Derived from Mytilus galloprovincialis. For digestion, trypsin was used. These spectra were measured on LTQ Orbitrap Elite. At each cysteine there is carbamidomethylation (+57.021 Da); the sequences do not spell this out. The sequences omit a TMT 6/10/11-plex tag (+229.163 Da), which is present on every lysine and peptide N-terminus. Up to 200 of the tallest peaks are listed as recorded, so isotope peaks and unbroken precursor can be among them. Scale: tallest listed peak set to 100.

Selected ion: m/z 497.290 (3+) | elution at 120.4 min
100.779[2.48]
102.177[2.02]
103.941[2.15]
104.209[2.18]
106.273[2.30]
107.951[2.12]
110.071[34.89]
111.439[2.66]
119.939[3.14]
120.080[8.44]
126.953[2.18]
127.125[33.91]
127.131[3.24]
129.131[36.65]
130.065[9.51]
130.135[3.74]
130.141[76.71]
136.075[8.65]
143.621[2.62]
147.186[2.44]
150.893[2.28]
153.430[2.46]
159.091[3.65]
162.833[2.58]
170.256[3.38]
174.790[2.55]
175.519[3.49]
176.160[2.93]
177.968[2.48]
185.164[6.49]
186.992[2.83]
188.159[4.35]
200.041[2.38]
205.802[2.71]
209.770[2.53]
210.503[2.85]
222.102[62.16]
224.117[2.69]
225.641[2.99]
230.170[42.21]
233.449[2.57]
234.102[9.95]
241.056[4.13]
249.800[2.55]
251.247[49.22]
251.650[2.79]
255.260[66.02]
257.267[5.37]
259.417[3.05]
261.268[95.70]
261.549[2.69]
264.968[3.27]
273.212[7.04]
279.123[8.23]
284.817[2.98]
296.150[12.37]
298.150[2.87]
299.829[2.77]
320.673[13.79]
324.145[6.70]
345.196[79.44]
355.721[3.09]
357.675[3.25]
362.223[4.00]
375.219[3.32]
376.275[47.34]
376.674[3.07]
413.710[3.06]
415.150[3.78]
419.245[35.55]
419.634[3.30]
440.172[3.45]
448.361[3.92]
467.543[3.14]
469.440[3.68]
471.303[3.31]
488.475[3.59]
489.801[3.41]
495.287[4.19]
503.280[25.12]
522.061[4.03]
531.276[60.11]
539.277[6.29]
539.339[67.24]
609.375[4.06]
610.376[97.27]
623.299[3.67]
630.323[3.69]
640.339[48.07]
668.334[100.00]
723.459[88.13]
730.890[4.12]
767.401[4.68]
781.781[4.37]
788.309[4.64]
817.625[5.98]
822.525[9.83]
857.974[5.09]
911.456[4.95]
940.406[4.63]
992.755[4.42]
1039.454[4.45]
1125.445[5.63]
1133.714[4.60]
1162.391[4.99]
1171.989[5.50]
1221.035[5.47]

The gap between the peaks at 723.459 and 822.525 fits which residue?
The step is 99.066; valine (V) has residue mass 99.068 and matches it.

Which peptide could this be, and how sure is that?
DWHVLAYK
Probability: 99%
Runners-up: none in contention

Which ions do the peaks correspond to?
H immonium: 110.071
tag reporter: 127.125
tag reporter: 127.131
tag reporter: 129.131
tag reporter: 130.135
tag reporter: 130.141
Y immonium: 136.075
W immonium: 159.091
cleaved tag: 230.170
internal-WH-CO: 296.150
internal-WH: 324.145
b(1): 345.196
y(1): 376.275
a(2): 503.280
b(2): 531.276
y(2): 539.339
y(3): 610.376
a(3): 640.339
b(3): 668.334
y(4): 723.459
b(4): 767.401
y(5): 822.525

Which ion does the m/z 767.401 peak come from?
The peak at m/z 767.401 is assigned to b(4), which represents the first 4 residues (DWHV), charge 1+.

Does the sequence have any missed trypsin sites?
Missed sites: 0.

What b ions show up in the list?
b1, b2, b3 and b4.

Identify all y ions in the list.
y1, y2, y3, y4 and y5.